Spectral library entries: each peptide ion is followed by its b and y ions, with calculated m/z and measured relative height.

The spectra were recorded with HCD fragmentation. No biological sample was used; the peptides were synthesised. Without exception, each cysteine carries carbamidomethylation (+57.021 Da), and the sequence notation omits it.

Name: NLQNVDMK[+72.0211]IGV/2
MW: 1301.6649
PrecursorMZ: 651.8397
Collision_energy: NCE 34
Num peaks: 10
118.086 30 y1
175.108 100 y2
228.134 34 b2
356.193 50 b3
470.236 48 b4
488.308 10 y4
569.304 87 b5
684.331 46 b6
815.372 51 b7
1015.488 28 b8

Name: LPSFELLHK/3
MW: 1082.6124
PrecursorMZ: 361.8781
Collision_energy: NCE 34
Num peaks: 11
147.113 26 y1
211.144 5 b2
284.172 100 y2
298.176 7 b3
393.729 4 y6^2+
397.256 31 y3
510.340 23 y4
574.287 11 b5
639.382 23 y5
786.451 10 y6
873.483 25 y7

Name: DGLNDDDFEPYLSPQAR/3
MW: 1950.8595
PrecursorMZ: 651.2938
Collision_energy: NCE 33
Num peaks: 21
173.056 7 b2
175.119 23 y1
236.137 13 y4^2+
246.156 4 y2
286.140 8 b3
374.215 7 y3
400.183 4 b4
466.253 19 y8^2+
471.267 52 y4
515.210 5 b5
558.299 100 y5
630.237 4 b6
671.383 86 y6
745.263 12 b7
834.447 43 y7
892.332 6 b8
931.500 81 y8
1021.375 10 b9
1060.542 4 y9
1118.427 2 b10
1281.491 3 b11

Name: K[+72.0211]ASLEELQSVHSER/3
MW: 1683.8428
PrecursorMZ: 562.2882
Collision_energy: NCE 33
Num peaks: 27
175.119 36 y1
264.630 13 y4^2+
272.160 27 b2
301.163 1 b5^2+
304.162 7 y2
314.164 3 y5^2+
357.680 7 y6^2+
359.193 31 b3
391.194 39 y3
421.709 6 y7^2+
472.277 3 b4
478.251 12 y8^2+
528.253 73 y4
542.773 10 y9^2+
601.319 7 b5
607.294 30 y10^2+
627.321 31 y5
663.836 14 y11^2+
707.352 40 y12^2+
714.353 100 y6
730.362 16 b6
742.871 20 y13^2+
842.411 80 y7
955.496 41 y8
1084.538 33 y9
1213.581 26 y10
1326.665 2 y11

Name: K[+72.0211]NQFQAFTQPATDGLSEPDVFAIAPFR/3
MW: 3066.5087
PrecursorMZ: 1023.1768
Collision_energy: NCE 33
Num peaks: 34
175.119 8 y1
315.166 11 b2
359.680 1 b5^2+
395.198 4 b6^2+
419.240 23 y3
443.225 13 b3
490.277 37 y4
519.256 1 b8^2+
566.811 2 y10^2+
590.293 9 b4
603.361 11 y5
631.812 1 b10^2+
674.398 17 y6
718.352 9 b5
789.389 13 b6
821.467 21 y7
920.535 20 y8
936.457 5 b7
951.983 3 y18^2+
1035.562 5 y9
1037.505 5 b8
1132.615 100 y10
1165.564 9 b9
1261.658 16 y11
1333.654 1 b11
1348.690 48 y12
1461.774 4 y13
1518.795 11 y14
1606.750 1 b14
1633.822 6 y15
1734.870 4 y16
1805.907 1 y17
1806.866 1 b16
1902.960 4 y18

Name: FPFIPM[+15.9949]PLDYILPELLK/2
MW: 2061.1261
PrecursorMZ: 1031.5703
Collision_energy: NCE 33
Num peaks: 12
147.113 45 y1
245.128 100 b2
260.197 20 y2
392.197 79 b3
505.281 18 b4
599.376 64 y5
712.460 22 y6
988.608 11 y8
1074.533 11 b9
1103.635 11 y9
1313.771 30 y11
1557.860 12 y13

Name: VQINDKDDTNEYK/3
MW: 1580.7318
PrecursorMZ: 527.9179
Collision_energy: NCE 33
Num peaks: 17
147.113 100 y1
228.134 59 b2
310.176 71 y2
341.218 7 b3
506.733 9 y8^2+
553.262 12 y4
564.246 17 y9^2+
572.267 5 b10^2+
621.268 45 y10^2+
654.309 25 y5
677.810 61 y11^2+
741.839 10 y12^2+
769.336 48 y6
884.363 45 y7
1012.458 21 y8
1127.485 27 y9
1241.528 22 y10

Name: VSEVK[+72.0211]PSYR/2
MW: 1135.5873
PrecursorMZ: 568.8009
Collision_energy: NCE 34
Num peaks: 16
175.119 10 y1
187.108 9 b2
261.637 1 y4^2+
316.150 13 b3
338.182 2 y2
361.695 6 y5^2+
411.229 7 y6^2+
415.219 3 b4
425.214 2 y3
519.267 1 y8^2+
522.267 100 y4
615.335 1 b5
722.383 46 y5
821.452 34 y6
950.494 28 y7
1037.526 33 y8

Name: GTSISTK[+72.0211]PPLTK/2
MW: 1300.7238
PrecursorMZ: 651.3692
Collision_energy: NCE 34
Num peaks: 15
147.113 8 y1
159.076 4 b2
246.108 4 b3
248.160 6 y2
359.193 3 b4
378.237 2 y6^2+
428.761 2 y7^2+
458.297 8 y4
472.277 2 y8^2+
555.350 100 y5
755.466 13 y6
856.514 11 y7
943.546 49 y8
1056.630 4 y9
1143.662 2 y10

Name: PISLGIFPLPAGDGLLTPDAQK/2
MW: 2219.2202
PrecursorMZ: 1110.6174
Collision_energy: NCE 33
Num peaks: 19
147.113 34 y1
211.144 100 b2
298.176 64 b3
346.208 20 y3
411.260 11 b4
461.235 9 y4
468.282 51 b5
558.288 71 y5
581.366 21 b6
659.336 39 y6
772.420 14 y7
825.487 9 b8
942.525 33 y9
1057.552 13 y10
1114.574 14 y11
1185.611 9 y12
1282.664 60 y13
1492.801 40 y15
1639.869 10 y16

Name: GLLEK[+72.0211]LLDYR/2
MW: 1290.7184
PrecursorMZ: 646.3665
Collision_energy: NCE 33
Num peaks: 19
171.113 18 b2
175.119 12 y1
284.197 13 b3
338.182 100 y2
340.192 1 y5^2+
413.239 4 b4
440.250 3 y6^2+
453.209 25 y3
504.772 1 y7^2+
559.311 1 b9^2+
561.314 2 y8^2+
566.293 29 y4
613.356 4 b5
679.377 49 y5
726.440 2 b6
839.524 1 b7
879.493 56 y6
1008.536 57 y7
1121.620 26 y8

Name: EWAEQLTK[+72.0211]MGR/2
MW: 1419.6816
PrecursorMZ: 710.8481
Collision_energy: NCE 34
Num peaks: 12
175.119 47 y1
232.140 24 y2
316.129 18 b2
363.181 24 y3
387.166 7 b3
516.209 3 b4
563.297 35 y4
664.345 72 y5
777.429 58 y6
905.487 61 y7
1034.530 59 y8
1105.567 100 y9